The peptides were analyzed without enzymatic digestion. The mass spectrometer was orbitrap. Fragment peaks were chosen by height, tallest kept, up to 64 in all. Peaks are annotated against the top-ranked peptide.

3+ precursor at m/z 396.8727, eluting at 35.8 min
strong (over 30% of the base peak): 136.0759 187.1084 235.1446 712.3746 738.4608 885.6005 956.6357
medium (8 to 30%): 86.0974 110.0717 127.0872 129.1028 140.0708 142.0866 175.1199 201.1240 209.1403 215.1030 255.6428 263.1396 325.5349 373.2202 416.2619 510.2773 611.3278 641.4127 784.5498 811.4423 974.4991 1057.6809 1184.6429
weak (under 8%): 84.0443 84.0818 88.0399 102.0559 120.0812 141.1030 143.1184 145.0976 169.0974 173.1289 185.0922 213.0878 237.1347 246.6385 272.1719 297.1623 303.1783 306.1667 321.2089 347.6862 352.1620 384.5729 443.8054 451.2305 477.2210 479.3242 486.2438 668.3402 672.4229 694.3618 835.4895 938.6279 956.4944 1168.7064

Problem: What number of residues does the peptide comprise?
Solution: Its length is 10 residues.

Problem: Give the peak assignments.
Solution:
| m/z | ion |
|---|---|
| 175.1199 | y1 +R |
| 272.1719 | y2 +P |
| 373.2202 | y3 +T |
| 510.2773 | y4 +H |
| 255.6428 | y4(2+) |
| 611.3278 | y5 +T |
| 306.1667 | y5(2+) |
| 712.3746 | y6 +T |
| 811.4423 | y7 +V |
| 974.4991 | y8 +Y |
| 215.1030 | b2 +DV |
| 246.6385 | y4-H2O(2+) |
| 297.1623 | y5-H2O(2+) |
| 694.3618 | y6-H2O |
| 347.6862 | y6-H2O(2+) |
| 956.4944 | y8-H2O |
| 88.0399 | a1 |
| 187.1084 | a2 |
| 173.1289 | VT-CO internal |
| 201.1240 | VT internal |
| 235.1446 | VY-CO internal |
| 263.1396 | VY internal |
| 110.0717 | immonium H |
| 136.0759 | immonium Y |

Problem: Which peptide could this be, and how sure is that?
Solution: DVYVTTHTPR
Assignment confidence: confident, 99%

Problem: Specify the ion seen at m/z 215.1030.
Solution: Assignment for m/z 215.1030: b2, i.e. the first 2 residues (DV), charge 1+.

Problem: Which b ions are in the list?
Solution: b2.

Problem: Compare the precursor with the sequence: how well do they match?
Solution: The error is +2.3 ppm, given a calculated m/z of 396.8718.

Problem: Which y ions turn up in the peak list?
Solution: y1, y2, y3, y4, y5, y6, y7 and y8.